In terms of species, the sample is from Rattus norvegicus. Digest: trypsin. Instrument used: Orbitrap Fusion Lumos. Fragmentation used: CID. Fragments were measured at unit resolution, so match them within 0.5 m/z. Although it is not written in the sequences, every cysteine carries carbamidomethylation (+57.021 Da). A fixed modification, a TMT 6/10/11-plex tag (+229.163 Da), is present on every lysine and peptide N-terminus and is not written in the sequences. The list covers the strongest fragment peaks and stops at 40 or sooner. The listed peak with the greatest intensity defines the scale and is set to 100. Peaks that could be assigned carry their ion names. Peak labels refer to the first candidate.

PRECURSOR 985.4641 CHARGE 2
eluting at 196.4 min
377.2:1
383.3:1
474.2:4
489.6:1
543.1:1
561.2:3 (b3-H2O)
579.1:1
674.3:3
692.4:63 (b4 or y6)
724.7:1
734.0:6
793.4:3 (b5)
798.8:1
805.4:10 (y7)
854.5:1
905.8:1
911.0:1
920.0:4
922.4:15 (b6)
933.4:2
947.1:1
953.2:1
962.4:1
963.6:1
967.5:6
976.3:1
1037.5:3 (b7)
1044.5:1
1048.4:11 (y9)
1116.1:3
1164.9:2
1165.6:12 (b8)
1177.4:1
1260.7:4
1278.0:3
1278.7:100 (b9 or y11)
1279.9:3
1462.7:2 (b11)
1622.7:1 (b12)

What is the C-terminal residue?
The residue is leucine or isoleucine (L/I).

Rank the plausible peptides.
1. YADLTEDQLPSCESL	firm, 99%

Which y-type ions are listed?
y7 and y9.

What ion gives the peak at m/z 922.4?
At m/z 922.4: b6, corresponding to the first 6 residues (YADLTE), charge 1+.

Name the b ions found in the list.
b5, b6, b7, b8, b11 and b12.